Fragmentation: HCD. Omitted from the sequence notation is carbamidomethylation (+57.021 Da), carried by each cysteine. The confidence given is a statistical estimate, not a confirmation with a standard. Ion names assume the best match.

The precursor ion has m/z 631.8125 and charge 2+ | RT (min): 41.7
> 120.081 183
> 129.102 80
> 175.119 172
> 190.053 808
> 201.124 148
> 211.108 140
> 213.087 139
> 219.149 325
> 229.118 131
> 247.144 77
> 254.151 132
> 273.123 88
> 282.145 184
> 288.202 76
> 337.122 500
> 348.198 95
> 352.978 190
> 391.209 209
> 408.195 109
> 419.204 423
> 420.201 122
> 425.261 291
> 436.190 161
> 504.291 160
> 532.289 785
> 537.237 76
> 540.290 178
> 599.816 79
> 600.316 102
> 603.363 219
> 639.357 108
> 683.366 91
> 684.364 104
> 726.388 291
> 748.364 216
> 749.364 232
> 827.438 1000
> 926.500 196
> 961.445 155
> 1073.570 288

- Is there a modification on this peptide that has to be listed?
  Modified: yes (acetylation on the N-terminus and oxidation on M1).

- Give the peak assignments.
  175.119 -> y1 +R, 288.202 -> y2 +L, 425.261 -> y3 +H, 540.290 -> y4 +D, 639.357 -> y5 +V, 726.388 -> y6 +S, 827.438 -> y7 +T, 926.500 -> y8 +V, 1073.570 -> y9 +F, 190.053 -> b1 +(+42.01)-M(+15.99), 337.122 -> b2 +F, 436.190 -> b3 +V, 537.237 -> b4 +T, 273.123 -> b2-CH4SO, 408.195 -> a3, 599.816 -> prec-CH4SO++, 201.124 -> VT internal, 219.149 -> FV-CO internal, 247.144 -> FV internal, 120.081 -> Imm-F, 600.316 -> prec-CH4SO++ 13C

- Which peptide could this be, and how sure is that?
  {"(+42.01)-M(+15.99)FVTSVDHLR": "99%"}

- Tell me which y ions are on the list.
  y1, y2, y3, y4, y5, y6, y7, y8 and y9.

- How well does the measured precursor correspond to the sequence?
  Calculated m/z 631.8135 implies an error of -1.6 ppm.